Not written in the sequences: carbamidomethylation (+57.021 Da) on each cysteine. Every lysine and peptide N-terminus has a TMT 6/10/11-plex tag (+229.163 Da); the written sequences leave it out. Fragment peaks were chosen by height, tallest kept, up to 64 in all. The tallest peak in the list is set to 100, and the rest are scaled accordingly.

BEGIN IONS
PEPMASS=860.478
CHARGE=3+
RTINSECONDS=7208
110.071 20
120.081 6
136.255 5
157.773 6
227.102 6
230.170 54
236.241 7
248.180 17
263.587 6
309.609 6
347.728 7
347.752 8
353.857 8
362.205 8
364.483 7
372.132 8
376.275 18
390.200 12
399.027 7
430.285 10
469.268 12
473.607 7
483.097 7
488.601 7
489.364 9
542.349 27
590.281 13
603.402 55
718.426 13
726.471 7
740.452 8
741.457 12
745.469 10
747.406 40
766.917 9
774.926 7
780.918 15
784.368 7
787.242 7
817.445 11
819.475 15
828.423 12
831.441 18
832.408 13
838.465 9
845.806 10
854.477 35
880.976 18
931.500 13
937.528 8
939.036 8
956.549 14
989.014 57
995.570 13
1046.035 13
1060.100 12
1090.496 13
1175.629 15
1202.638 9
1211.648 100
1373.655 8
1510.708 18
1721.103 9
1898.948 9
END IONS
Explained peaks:
m/z 376.28: y(1) +K
m/z 489.36: y(2) +L
m/z 603.40: y(3) +N
m/z 718.43: y(4) +N[Deamidated]
m/z 819.48: y(5) +T
m/z 745.47: y(9) 2+
m/z 939.04: y(12) 2+ +EEE
m/z 995.57: y(13) 2+ +L
m/z 1060.10: y(14) 2+ +E
m/z 390.20: b(1) +C
m/z 590.28: b(3) +AE
m/z 832.41: b(5) +LE
m/z 1090.50: b(7) +EE
m/z 780.92: b(9) 2+ +LK
m/z 831.44: b(10) 2+ +T
m/z 880.98: b(11) 2+ +V
m/z 931.50: b(12) 2+ +T
m/z 989.01: b(13) 2+ +N[Deamidated]
m/z 1046.04: b(14) 2+ +N
m/z 362.21: a(1)
m/z 854.48: prec-H2O 3+
m/z 230.17: cleaved tag
Candidate: CAELEEELKTVTN[Deamidated]NLK
Probability: 99%
Modifications: deamidation on N13
Formula: C103[13C]12H194N23[15N]3O37S
Calculated mass: 2578.4133 Da
Explained intensity: 45%
Bonds covered: 13 of 15
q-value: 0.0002
Source protein: Tropomyosin 1 (TPM1, A0ABI7YWB5)
Taxon: Felis catus
Order not fixed by the main ion series: L8-K9

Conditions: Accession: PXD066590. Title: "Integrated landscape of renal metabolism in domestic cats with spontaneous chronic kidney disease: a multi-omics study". The sample derives from Felis catus. Sample details: material: kidney medulla. The sample was digested using trypsin. Acquisition instrument: Orbitrap Fusion Lumos.